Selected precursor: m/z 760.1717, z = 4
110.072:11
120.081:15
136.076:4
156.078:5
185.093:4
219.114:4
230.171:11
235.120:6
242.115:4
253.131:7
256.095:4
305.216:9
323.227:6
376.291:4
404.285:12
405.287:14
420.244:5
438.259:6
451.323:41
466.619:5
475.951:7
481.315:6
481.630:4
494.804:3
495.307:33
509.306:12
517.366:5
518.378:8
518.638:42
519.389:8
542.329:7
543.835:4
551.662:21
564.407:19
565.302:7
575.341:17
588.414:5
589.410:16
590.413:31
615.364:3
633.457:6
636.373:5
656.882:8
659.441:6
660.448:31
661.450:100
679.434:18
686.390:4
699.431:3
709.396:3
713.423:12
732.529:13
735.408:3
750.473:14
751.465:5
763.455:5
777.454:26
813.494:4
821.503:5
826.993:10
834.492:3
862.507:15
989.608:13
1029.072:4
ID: [TMTpro]-DK[TMTpro]HPPELQVAFADC[Carbamidomethyl]AADIK[TMTpro] (very strong)
Molecular formula: C117[13C]21H220N28[15N]6O39S
Monoisotopic mass: 3036.6524 Da
Share of listed intensity explained: 50%
Observed mass: 3036.658 Da
Order not shown by the fragments: K2-H3, P5-E6, F11-D13
Explained peaks: 110.072 imm(H) | 120.081 imm(F) | 219.114 internal-AF | 235.120 internal-HP | 305.216 whole tag | 420.244 b(1) | 438.259 b(6)+++ | 451.323 y(1) | 475.951 b(7)+++ | 495.307 b(3)++ | 518.638 b(8)+++ | 543.835 b(4)++ | 551.662 b(9)+++ | 564.407 y(2) | 565.302 internal-PPELQ | 575.341 b(10)+++ | 656.882 b(6)++ | 679.434 y(3) | 686.390 b(13)+++ | 713.423 b(7)++ | 750.473 y(4) | 777.454 b(8)++ | 821.503 y(5) | 826.993 b(9)++ | 862.507 b(10)++ | 989.608 b(3) | 1029.072 b(13)++

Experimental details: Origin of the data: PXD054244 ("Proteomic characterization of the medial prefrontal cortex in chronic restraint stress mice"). The biological source of the sample is Mus musculus. Proteolysis was carried out with trypsin. The instrument used was Orbitrap Fusion Lumos.